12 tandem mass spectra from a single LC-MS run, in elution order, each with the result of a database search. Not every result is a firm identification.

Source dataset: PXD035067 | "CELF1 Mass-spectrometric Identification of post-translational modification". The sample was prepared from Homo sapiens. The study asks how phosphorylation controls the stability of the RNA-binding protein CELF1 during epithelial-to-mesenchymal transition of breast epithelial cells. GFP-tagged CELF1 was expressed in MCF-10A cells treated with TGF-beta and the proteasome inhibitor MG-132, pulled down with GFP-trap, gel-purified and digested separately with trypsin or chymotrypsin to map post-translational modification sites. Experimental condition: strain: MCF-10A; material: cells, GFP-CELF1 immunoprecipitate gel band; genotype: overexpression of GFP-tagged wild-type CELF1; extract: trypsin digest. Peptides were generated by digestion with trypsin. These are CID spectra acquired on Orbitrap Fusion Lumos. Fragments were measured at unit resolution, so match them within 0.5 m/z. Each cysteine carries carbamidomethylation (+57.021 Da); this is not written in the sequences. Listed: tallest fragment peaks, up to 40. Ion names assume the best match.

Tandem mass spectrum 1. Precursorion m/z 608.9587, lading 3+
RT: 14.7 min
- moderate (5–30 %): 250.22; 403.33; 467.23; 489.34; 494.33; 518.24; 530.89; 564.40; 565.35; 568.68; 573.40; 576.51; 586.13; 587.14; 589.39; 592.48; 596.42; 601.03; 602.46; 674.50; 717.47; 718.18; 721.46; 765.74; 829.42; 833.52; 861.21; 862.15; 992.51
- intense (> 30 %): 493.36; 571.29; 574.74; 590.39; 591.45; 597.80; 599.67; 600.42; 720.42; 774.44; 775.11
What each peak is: y3 +KQK at 403.33 | y4 +D at 518.24 | y5 +A at 589.39 | y6 +M at 720.42 | y7 +I at 833.52 | y12^2+ at 717.47 | y13^2+ +N at 774.44 | y14^3+ +Y at 571.29 | b7 at 829.42 | b8 +Y at 992.51 | y10-H2O^2+ at 596.42 | a2 at 250.22 | y6 M+1 at 721.46
Likeliest peptide: NYNSHNVYIMADKQK (confidence 0.99)
Molecular formula: C79H121N23O25S; Precursor mass error: -4.5 ppm; Intensity explained: 26%; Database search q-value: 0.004

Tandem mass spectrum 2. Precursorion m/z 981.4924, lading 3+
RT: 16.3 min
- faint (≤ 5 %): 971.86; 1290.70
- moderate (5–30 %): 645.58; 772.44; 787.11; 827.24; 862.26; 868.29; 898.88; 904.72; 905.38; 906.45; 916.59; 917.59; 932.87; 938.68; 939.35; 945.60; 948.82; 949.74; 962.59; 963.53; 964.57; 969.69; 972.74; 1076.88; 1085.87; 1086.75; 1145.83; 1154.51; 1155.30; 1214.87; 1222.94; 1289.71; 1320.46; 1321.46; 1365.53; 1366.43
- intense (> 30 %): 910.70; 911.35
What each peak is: y8 at 945.60 | y11 +SEK at 1289.71 | y11^2+ at 645.58 | y14^2+ +PAD at 787.11 | y16^2+ +MK at 916.59 | y19^2+ +PIQ at 1085.87 | y20^2+ +H at 1154.51 | y21^2+ +H at 1222.94 | y24^2+ +PGM at 1365.53 | y24^3+ at 910.70 | b7 at 772.44 | b15^2+ at 827.24 | b24^2+ at 1320.46 | y11 M+1 at 1290.70
Likeliest peptide: VLPGMHHPIQMKPADSEKNNAVEDRK as its M+1 isotope (confidence 0.75); else VLPGMHHPIQ(deam)MKPADSEKNNAVEDRK (confidence 0.10); else none of these (confidence 0.15)
Deamidation and a 13C precursor both add about 1 Da.

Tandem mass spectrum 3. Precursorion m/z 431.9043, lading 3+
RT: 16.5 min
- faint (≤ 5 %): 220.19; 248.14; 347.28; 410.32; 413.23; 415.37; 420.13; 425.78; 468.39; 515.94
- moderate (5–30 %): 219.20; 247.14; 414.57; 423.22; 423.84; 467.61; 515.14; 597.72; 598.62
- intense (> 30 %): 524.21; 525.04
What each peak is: y3 +LSK at 347.28 | y8^2+ at 467.61 | y9^2+ +I at 524.21 | y10^2+ +F at 597.72 | b2 +VF at 247.14 | a2 at 219.20
Likeliest peptide: VFIDKQTN(deam)LSK (confidence 0.75); else VFIDKQ(deam)TNLSK (confidence 0.20)
Same sequence; the site is what is uncertain.

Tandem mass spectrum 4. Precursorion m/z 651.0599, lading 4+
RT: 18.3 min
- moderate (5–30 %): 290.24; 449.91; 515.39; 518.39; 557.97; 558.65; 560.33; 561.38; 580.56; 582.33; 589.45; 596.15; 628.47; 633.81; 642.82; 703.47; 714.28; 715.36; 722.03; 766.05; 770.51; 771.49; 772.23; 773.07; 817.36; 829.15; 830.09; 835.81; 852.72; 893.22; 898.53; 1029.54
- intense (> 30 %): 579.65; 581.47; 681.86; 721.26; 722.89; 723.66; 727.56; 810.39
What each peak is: y2 +DR at 290.24 | y4 +VE at 518.39 | y5 +A at 589.45 | y6 +N at 703.47 | y7 +N at 817.36 | y10^2+ +SEK at 581.47 | y13^2+ +PAD at 722.89 | y15^2+ +MK at 852.72 | y22^3+ at 835.81 | b5 at 560.33 | b7 +PI at 770.51 | b8 +Q at 898.53 | b9 +M at 1029.54 | b9^2+ at 515.39 | b10^2+ +K at 579.65 | b13^2+ +PAD at 721.26 | b15^2+ +SE at 829.15 | b16^2+ +K at 893.22 | b5 M+1 at 561.38
Likeliest peptide: PGMHHPIQMKPADSEKNNAVEDR (confidence 0.99)
Molecular formula: C108H173N35O36S2; Precursor mass error: -4.6 ppm; Intensity explained: 49%; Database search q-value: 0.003

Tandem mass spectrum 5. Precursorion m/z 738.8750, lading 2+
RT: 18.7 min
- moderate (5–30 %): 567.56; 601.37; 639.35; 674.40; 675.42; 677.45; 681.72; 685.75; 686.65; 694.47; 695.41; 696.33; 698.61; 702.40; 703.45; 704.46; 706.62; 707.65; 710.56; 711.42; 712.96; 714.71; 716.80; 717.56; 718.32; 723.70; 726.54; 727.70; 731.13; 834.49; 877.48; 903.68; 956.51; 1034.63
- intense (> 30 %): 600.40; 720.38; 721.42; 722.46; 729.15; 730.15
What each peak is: no assignments
Likeliest peptide: unknown

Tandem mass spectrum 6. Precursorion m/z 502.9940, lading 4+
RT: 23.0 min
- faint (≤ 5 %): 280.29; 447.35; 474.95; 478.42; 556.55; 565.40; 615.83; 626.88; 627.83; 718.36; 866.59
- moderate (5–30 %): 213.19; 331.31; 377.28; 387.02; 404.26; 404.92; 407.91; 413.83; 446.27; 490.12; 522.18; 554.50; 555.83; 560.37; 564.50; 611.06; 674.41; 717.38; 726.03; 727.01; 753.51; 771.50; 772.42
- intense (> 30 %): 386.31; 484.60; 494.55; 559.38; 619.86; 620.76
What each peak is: y3 +AIK at 331.31 | y4 +D at 446.27 | y5 +L at 559.38 | y5^2+ at 280.29 | y6 +D at 674.41 | y7 +P at 771.50 | y7^2+ at 386.31 | y10^2+ +PDQ at 556.55 | b10^2+ at 555.83 | b11^2+ +Q at 619.86 | b11^3+ at 413.83 | b13^2+ +PD at 726.03 | b13^3+ at 484.60 | b14^3+ +L at 522.18 | y7-H2O at 753.51 | a4 at 404.26 | y4 M+1 at 447.35 | y5 M+1 at 560.37 | y7 M+1 at 772.42
Likeliest peptide: KMN(deam)GTLDHPDQPDLDAIK (confidence 0.75); else none of these (confidence 0.25)

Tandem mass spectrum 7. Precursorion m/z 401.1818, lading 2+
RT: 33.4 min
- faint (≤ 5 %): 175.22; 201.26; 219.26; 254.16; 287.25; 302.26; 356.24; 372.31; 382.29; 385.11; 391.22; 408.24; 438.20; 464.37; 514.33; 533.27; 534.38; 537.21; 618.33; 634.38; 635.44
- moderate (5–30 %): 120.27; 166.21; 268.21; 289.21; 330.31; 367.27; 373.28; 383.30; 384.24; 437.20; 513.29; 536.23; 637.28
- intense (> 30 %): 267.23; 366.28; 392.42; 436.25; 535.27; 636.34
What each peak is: y1 +F at 166.21 | y2 +T at 267.23 | y3 +V at 366.28 | y4 +F at 513.29 | b3 +GCA at 289.21 | b4 +F at 436.25 | b5 +V at 535.27 | b6 +T at 636.34 | b6-H2O at 618.33 | a4 at 408.24 | precursor-H2O^2+ at 392.42 | Imm-F at 120.27 | y3 M+1 at 367.27 | b4 M+1 at 437.20 | y4 M+1 at 514.33 | b5 M+1 at 536.23 | b6 M+1 at 637.28
Likeliest peptide: GCAFVTF (confidence 0.95)
Molecular formula: C37H52N8O10S; Precursor mass error: -4.6 ppm; Intensity explained: 81%; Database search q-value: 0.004

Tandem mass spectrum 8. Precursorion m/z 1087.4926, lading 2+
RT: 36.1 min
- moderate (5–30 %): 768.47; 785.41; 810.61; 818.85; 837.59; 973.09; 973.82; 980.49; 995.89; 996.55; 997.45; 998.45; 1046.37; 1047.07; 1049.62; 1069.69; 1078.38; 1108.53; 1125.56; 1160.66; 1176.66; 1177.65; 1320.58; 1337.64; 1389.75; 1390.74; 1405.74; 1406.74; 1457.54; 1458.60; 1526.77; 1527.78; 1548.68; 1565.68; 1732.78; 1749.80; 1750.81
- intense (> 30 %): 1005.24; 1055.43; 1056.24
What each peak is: no assignments
Likeliest peptide: unassigned

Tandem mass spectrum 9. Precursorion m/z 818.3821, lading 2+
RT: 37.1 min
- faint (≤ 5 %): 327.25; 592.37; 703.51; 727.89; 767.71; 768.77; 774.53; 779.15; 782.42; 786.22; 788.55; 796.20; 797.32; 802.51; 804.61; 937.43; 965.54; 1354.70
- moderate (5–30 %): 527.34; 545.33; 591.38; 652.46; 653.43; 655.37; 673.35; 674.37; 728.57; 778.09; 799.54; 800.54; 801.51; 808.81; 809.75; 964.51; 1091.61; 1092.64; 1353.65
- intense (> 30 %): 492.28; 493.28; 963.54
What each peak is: y9 at 963.54 | y11 +GA at 1091.61 | b5 at 545.33 | b7 +GA at 673.35 | b14 at 1353.65 | b5-H2O at 527.34 | b7-H2O at 655.37 | b7 M+1 at 674.37 | y9 M+1 at 964.51 | y11 M+1 at 1092.64 | b14 M+1 at 1354.70
Likeliest peptide: GDWSVGAPGGVQEITY (confidence 0.90)
Molecular formula: C73H106N18O25; Precursor mass error: -4.9 ppm; Intensity explained: 31%; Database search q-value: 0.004

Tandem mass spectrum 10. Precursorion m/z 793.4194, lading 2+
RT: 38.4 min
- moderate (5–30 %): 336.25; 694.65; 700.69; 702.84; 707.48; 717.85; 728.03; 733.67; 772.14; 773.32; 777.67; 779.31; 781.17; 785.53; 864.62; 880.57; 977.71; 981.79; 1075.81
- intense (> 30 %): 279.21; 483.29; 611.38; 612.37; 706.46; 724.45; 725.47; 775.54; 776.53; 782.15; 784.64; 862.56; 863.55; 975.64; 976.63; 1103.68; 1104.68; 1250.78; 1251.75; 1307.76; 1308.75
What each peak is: y2 +PY at 279.21 | y3 +G at 336.25 | y4 +F at 483.29 | y5 +Q at 611.38 | y6 +I at 724.45 | y8 +GV at 880.57 | b6 at 706.46 | b8 +GV at 862.56 | b9 +I at 975.64 | b10 +Q at 1103.68 | b11 +F at 1250.78 | b12 +G at 1307.76 | y13-H2O^2+ at 728.03 | precursor-H2O^2+ at 784.64 | b6 M+1 at 707.48 | y6 M+1 at 725.47 | b8 M+1 at 863.55 | b9 M+1 at 976.63 | b10 M+1 at 1104.68 | b11 M+1 at 1251.75 | b12 M+1 at 1308.75
Likeliest peptide: LLHDQVGVIQFGPY (confidence 0.99)
Molecular formula: C75H112N18O20; Precursor mass error: -3.6 ppm; Intensity explained: 67%; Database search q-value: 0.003

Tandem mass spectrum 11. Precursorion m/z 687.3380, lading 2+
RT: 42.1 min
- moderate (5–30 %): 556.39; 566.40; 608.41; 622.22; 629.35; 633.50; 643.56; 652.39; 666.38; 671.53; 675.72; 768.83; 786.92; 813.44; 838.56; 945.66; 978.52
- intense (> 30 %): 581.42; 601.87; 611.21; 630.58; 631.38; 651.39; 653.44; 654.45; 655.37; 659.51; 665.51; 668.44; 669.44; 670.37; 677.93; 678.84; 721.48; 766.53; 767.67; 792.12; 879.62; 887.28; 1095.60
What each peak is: y4 at 566.40 | y5 +S at 653.44 | y6 +L at 766.53 | y7 +L at 879.62 | y9 +SE at 1095.60 | y10^2+ +F at 622.22 | b5 at 608.41 | b6 +L at 721.48 | y5 M+1 at 654.45
Likeliest peptide: MFSELLSDYIR (confidence 0.99)
Molecular formula: C62H96N14O19S; Precursor mass error: -6.0 ppm; Intensity explained: 25%; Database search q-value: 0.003

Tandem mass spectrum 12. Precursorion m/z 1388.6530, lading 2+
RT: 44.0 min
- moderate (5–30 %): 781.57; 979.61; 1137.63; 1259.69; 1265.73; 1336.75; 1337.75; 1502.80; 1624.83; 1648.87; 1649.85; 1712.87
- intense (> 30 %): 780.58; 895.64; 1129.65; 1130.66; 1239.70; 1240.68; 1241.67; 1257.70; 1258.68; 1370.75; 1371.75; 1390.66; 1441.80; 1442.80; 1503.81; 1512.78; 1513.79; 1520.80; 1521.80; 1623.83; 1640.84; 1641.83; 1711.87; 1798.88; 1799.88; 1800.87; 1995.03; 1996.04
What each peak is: y7 at 780.58 | b9 at 979.61 | b11 +SA at 1137.63 | b12 +Q at 1265.73 | b13 +A at 1336.75 | b15 +AI at 1520.80 | b16 +Q at 1648.87 | b15-H2O at 1502.80 | y7 M+1 at 781.57 | b13 M+1 at 1337.75 | b15 M+1 at 1521.80 | b16 M+1 at 1649.85
Likeliest peptide: GFVSYDNPVSAQAAIQSM(ox)NGFQIGMK (confidence 0.80); else GFVSYDNPVSAQAAIQSMNGFQIGM(ox)K (confidence 0.10)
Same sequence; the site is what is uncertain.